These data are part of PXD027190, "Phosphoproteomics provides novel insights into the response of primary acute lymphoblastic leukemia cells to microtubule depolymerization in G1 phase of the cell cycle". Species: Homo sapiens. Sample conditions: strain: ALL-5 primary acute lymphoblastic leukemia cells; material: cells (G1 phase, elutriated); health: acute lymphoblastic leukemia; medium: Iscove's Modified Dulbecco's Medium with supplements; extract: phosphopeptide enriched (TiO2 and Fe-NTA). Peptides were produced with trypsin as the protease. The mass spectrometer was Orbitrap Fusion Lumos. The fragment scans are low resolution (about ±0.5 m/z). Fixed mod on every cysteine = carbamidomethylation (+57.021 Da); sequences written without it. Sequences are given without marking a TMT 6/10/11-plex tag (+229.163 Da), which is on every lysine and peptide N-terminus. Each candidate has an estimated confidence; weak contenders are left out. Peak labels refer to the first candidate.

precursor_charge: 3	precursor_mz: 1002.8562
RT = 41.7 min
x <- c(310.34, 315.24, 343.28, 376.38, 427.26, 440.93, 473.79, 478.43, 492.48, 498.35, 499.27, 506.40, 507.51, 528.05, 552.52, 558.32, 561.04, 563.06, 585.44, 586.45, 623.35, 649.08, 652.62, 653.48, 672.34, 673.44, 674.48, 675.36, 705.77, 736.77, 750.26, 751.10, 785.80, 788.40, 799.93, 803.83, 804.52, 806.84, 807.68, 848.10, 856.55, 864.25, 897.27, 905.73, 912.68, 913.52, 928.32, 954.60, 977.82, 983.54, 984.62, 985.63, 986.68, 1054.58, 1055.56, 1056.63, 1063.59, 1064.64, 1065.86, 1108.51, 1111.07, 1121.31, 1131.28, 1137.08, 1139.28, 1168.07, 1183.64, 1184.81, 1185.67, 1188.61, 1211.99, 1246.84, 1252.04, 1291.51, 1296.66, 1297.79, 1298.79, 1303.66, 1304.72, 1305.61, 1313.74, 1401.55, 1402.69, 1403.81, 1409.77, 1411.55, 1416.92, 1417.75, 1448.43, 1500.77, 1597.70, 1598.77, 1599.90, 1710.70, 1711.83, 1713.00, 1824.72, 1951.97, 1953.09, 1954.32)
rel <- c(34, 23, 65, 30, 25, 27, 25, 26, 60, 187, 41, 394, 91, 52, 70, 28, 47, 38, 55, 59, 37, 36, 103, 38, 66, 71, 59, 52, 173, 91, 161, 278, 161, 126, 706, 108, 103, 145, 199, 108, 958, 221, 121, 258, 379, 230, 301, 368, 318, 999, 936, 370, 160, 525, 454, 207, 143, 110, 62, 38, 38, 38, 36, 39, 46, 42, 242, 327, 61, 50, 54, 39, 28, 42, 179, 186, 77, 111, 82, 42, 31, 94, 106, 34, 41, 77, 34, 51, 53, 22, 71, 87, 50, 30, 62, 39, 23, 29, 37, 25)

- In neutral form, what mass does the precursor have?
  Mass (neutral) 3005.547 Da, computed as (m/z − 1.00728) × 3.

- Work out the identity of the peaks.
  y4 at 498.35, y6 +SS at 672.34, y9 +PVD at 983.54, y9^2 at 492.48, y10 +A at 1054.58, y11 +E at 1183.64, y12 +L at 1296.66, y12^2 at 649.08, y13 +L at 1409.77, y13^2 at 705.77, y15^2 +PV at 803.83, b1 +L at 343.28, b2 +Y at 506.40, b5 +PAN at 788.40, b7 +FQ at 1063.59, b10 +GS(ph)N at 1401.55, b12 +PV at 1597.70, b13 +L at 1710.70, b14^2 +L at 912.68, b15 +E at 1953.09, b19^2 at 1168.07, b24^2 at 1416.92, b13-H3PO4^2 at 806.84, b15-H3PO4^2 at 928.32, a1 at 315.24, b12-H3PO4^2 or b11^2 at 750.26, b10-H3PO4 or b22^2 at 1303.66, y4 iso1 at 499.27, b2 iso1 at 507.51, b7 iso1 at 1064.64, b12 iso1 at 1598.77

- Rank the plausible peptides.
  LYPANFQGS(ph)NPVLLEAPVDSSPLIR
Assignment confidence: high, 99%

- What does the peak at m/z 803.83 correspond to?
  Ion y15^2 is the peak at m/z 803.83: the last 15 residues (PVLLEAPVDSSPLIR), charge 2+.

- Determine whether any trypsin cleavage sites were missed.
  No.